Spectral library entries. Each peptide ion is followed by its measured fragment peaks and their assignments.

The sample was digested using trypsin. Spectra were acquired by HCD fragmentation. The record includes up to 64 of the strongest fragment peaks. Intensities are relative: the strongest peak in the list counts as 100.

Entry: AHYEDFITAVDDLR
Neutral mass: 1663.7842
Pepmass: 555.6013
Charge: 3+
| m/z | RelativeIntensity % | annotation |
| --- | --- | --- |
| 110.07 | 11 | immonium H |
| 120.08 | 100 | immonium F |
| 129.10 | 18 |  |
| 130.09 | 6 |  |
| 136.08 | 16 | immonium Y |
| 143.12 | 4 | internal AV-CO |
| 145.10 | 4 | internal TA-CO |
| 147.11 | 12 |  |
| 152.02 | 3 |  |
| 158.09 | 2 | y_1-NH3 |
| 159.09 | 5 |  |
| 171.11 | 2 | internal AV |
| 173.09 | 3 | internal TA |
| 173.13 | 3 |  |
| 175.12 | 12 | y_1 |
| 176.05 | 2 |  |
| 183.11 | 2 |  |
| 183.15 | 3 |  |
| 185.17 | 2 |  |
| 187.14 | 9 | internal IT-CO |
| 197.13 | 3 | internal IT-H2O |
| 201.12 | 6 | internal DL-CO |
| 207.11 | 7 |  |
| 209.10 | 6 | b_2 |
| 211.15 | 2 |  |
| 215.14 | 5 | internal IT |
| 221.07 | 6 |  |
| 226.12 | 2 |  |
| 229.12 | 2 | internal DL |
| 233.17 | 3 |  |
| 235.11 | 9 |  |
| 242.15 | 2 |  |
| 267.15 | 14 |  |
| 288.20 | 14 | y_2 |
| 295.15 | 3 |  |
| 299.09 | 4 |  |
| 310.18 | 7 |  |
| 372.17 | 2 | b_3 |
| 375.24 | 3 |  |
| 403.23 | 2 | y_3 |
| 405.21 | 5 |  |
| 409.25 | 3 |  |
| 442.11 | 2 |  |
| 488.33 | 5 |  |
| 518.26 | 5 | y_4 |
| 557.38 | 4 |  |
| 572.31 | 3 |  |
| 588.32 | 3 |  |
| 601.40 | 4 |  |
| 616.24 | 6 | b_5 |
| 617.33 | 7 | y_5 |
| 635.35 | 2 |  |
| 672.45 | 6 |  |
| 685.41 | 3 |  |
| 688.37 | 6 | y_6 |
| 735.31 | 3 | a_6 |
| 763.30 | 8 | b_6 |
| 787.47 | 14 |  |
| 789.42 | 10 | y_7 |
| 796.43 | 3 |  |
| 813.45 | 5 |  |
| 874.52 | 5 |  |
| 960.52 | 3 |  |
| 966.48 | 7 |  |
//
Confidence: 99%